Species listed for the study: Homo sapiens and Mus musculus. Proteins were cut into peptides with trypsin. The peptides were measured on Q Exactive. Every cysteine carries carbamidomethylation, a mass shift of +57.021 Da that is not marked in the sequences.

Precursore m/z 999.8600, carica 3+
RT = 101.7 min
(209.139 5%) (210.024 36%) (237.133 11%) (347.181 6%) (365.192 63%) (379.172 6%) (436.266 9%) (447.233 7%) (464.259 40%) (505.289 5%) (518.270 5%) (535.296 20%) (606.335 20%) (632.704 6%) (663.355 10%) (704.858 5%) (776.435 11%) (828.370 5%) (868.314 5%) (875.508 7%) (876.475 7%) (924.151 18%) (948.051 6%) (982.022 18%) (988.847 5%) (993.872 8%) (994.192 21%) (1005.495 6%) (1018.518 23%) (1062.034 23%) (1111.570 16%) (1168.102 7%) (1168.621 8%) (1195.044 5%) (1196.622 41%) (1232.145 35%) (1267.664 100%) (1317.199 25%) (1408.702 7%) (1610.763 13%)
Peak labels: 505.289 -> y4; 1005.495 -> y8; 1408.702 -> y12; 704.858 -> y12^2+; 1610.763 -> y14 +SD; 1018.518 -> y18^2+; 1062.034 -> y19^2+ +S; 1111.570 -> y20^2+ +V; 1168.102 -> y21^2+ +L; 1196.622 -> y22^2+ +G; 1232.145 -> y23^2+ +A; 1267.664 -> y24^2+ +A; 1317.199 -> y25^2+ +V; 924.151 -> y26^3+ +H; 365.192 -> b3 +LNH; 464.259 -> b4 +V; 535.296 -> b5 +A; 606.335 -> b6 +A; 663.355 -> b7 +G; 776.435 -> b8 +L; 875.508 -> b9 +V; 347.181 -> b3-18; 447.233 -> b4-17; 518.270 -> b5-17; 436.266 -> a4; 994.192 -> prec-17^3+; 209.139 -> internal HV-28; 237.133 -> internal HV
Putative peptide: LNHVAAGLVSPSLKSDTSSKEIEEAMKR [90%]
Mods: none | Elemental formula: C127H217N37O44S | Bonds covered: 13 of 27 | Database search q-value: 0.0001 | Measured neutral mass: 2996.558 Da | Order not fixed by the main ion series: L1-N2, P11-K14, S15-D16, T17-K20, E21-E24, A25-R28